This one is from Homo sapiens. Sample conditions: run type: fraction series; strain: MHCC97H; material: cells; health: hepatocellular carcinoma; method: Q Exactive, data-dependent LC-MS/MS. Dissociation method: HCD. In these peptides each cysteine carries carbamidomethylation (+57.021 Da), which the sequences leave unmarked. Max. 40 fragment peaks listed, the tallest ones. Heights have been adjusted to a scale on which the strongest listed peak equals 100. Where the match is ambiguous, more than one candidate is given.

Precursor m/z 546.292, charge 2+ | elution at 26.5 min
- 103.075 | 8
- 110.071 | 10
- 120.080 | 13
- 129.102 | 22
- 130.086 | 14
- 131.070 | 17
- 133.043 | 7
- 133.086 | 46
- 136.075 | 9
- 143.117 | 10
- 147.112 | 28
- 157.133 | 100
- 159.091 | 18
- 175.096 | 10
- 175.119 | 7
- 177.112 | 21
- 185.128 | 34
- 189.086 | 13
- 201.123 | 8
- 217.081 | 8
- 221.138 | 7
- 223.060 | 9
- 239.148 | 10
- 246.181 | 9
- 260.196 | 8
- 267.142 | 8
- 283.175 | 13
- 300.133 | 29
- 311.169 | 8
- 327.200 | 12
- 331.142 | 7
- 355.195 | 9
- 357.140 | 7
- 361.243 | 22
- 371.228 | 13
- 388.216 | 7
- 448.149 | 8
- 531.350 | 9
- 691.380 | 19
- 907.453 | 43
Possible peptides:
* ALSECAVTLK, 99%
Modifications: only the fixed ones
Formula: C46H82N12O16S
Monoisotopic mass: 1090.5692 Da
Bonds covered: 6 of 9
Protein: Exportin-T (XPOT, O43592)
Residues: 896-905
Organism: Homo sapiens
Measured neutral mass: 1090.569 Da
Stretches of unproven order: A1-L2, S3-E4, A6-V7
Fragment ions:
m/z 129.102: y1-18
m/z 130.086: y1-17
m/z 133.043: imm(C(cam))
m/z 147.112: y1
m/z 157.133: a2
m/z 185.128: b2
m/z 189.086: internal-SE-28
m/z 201.123: internal-LS
m/z 217.081: internal-SE
m/z 260.196: y2
m/z 331.142: internal-CAV
m/z 361.243: y3
m/z 448.149: internal-SECA
m/z 531.350: y5
m/z 691.380: y6
m/z 907.453: y8